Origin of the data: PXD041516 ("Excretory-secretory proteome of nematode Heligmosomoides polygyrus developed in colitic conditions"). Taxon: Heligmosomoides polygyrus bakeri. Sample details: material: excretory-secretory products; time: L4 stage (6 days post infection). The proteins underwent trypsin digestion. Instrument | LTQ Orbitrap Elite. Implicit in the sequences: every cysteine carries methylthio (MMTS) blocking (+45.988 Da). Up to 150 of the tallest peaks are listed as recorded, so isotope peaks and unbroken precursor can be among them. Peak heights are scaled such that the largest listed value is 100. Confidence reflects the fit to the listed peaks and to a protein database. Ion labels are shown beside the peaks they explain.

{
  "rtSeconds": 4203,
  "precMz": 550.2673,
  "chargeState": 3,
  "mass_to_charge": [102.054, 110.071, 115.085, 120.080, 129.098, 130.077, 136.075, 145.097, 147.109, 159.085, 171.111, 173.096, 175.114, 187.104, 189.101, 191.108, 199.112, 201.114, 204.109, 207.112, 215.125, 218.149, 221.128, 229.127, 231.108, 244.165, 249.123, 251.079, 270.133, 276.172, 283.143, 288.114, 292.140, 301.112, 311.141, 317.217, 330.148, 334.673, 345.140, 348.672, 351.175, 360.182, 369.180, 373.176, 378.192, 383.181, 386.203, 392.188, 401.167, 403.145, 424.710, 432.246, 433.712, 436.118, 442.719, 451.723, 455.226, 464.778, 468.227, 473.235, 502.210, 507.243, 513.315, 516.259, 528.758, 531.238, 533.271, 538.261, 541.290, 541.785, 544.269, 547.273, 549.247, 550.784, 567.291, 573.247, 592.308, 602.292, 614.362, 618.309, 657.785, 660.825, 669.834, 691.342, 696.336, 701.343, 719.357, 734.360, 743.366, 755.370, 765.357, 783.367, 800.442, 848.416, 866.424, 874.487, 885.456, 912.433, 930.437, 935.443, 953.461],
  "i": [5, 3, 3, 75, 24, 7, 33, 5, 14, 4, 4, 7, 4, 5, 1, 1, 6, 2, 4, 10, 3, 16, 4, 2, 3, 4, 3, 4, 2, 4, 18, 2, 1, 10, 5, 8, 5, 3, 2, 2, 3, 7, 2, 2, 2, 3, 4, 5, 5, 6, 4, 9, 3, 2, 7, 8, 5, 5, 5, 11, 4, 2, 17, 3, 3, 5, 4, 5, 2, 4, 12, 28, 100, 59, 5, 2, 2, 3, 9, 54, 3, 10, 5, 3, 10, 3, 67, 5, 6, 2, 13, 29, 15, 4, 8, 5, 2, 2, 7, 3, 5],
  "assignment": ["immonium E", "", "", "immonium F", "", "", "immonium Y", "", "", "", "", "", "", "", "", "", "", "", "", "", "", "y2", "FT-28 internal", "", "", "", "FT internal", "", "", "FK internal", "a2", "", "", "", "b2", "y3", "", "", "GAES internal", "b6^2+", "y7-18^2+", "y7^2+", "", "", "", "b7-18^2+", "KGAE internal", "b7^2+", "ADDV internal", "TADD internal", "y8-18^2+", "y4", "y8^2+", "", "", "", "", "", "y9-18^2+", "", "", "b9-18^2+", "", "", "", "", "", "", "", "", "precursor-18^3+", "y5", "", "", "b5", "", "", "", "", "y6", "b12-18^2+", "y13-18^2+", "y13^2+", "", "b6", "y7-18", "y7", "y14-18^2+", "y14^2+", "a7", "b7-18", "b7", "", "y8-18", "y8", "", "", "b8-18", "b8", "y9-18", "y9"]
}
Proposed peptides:
1. YFKGAESFTADDVAK (99%)
Precursor error: +1.2 ppm; Explained intensity: 54%; Bonds covered: 11 of 14; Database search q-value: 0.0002; From protein: Myoglobin-1 (myb-1, G3C8V8)